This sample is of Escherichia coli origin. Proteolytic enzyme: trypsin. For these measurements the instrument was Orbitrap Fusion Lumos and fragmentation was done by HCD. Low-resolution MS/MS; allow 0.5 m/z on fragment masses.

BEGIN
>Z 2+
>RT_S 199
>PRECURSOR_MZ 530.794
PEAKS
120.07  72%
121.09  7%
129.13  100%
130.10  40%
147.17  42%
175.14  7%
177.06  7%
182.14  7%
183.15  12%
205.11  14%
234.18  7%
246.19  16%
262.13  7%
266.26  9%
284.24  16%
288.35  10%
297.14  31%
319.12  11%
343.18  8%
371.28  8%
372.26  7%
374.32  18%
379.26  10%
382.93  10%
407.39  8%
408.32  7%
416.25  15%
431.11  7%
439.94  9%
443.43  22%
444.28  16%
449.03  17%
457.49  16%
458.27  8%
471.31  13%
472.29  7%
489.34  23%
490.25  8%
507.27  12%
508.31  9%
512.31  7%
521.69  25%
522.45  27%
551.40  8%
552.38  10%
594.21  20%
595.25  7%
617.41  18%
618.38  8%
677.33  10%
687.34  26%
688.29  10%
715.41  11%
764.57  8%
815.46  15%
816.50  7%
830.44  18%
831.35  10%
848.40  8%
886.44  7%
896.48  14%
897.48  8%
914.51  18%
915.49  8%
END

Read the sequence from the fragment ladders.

Since the precursor at m/z 530.794 has charge 2+, its neutral mass is 1059.573 Da.

y ladder, read from the C-terminal end, beginning with water plus a proton (19.018):
y1 147.17: +128.15 = K/Q
y2 246.19: +99.02 = V
y3 374.32: +128.13 = K/Q
y4 489.34: +115.02 = D
y5 617.41: +128.07 = K/Q
y6 764.57: +147.16 = F
Gap between the last y ion and the whole peptide (MH+): 296.01 = an open gap

Beginning at a proton (1.007), read the b ions from the N-terminus:
b 183.15: +182.14 = an open gap
b 297.14: +113.99 = N
b 687.34: +390.20 = an open gap
b 815.46: +128.12 = K/Q
b 914.51: +99.05 = V
The last b ion falls 128.06 short of MH+ minus water, which corresponds to K/Q

Together the steps give [gap 182.14]NF(K/Q)D(K/Q)V(K/Q), with each open stretch written as its mass.

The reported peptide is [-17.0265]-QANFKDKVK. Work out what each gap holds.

182.14: [-17.0265]-QA, 182.069 by calculation
The whole peptide comes to 1059.571 Da, against 1059.573 measured.

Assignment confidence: 99%
Ion assignments: [(120.07, "Imm-F"), (129.13, "y1-H2O"), (147.17, "y1"), (183.15, "b2"), (246.19, "y2"), (297.14, "b3"), (374.32, "y3"), (382.93, "y6^2"), (416.25, "a4"), (439.94, "y7^2"), (471.31, "y4-H2O"), (489.34, "y4"), (490.25, "y4 M+1"), (521.69, "p-H2O^2"), (617.41, "y5"), (618.38, "y5 M+1"), (687.34, "b6"), (688.29, "b6 M+1"), (764.57, "y6"), (815.46, "b7"), (816.50, "b7 M+1"), (886.44, "a8"), (896.48, "b8-H2O"), (914.51, "b8"), (915.49, "b8 M+1")]